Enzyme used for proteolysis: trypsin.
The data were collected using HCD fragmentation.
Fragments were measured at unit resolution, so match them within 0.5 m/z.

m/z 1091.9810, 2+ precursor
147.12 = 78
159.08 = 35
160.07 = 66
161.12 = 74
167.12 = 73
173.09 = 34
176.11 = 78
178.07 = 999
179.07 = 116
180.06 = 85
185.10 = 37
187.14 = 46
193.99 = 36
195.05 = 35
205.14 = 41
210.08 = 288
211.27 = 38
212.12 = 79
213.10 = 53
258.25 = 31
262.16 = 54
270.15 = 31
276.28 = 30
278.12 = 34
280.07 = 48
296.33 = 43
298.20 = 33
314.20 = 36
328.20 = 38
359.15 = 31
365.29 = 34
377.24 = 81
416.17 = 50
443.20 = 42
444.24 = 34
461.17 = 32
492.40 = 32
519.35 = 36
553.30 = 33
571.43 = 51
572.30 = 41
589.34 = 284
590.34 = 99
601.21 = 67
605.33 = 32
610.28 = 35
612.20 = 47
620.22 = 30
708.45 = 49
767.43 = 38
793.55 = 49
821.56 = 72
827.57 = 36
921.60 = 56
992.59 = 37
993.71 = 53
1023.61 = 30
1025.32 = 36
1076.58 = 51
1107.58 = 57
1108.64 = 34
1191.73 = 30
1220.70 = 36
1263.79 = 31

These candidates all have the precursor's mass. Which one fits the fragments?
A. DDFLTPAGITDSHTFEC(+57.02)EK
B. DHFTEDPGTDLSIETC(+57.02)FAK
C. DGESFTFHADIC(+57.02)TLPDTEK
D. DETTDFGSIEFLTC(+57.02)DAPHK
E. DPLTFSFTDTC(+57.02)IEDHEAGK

Answer C: DGESFTFHADIC(+57.02)TLPDTEK. A count of matched b and y ions gives 2 for A, 2 for B, 13 for C, 1 for D and 2 for E.

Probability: 99%
Marked peaks: y1 +K (147.12), y2 +E (276.28), y3 +T (377.24), y4 +D (492.40), y5 +P (589.34), y9 (1076.58), y10 +D (1191.73), b2 +DG (173.09), b9 (992.59), b10 +D (1107.58), b11 +I (1220.70), y2-H2O (258.25), y3-H2O (359.15), y5+i (590.34), b10+i (1108.64)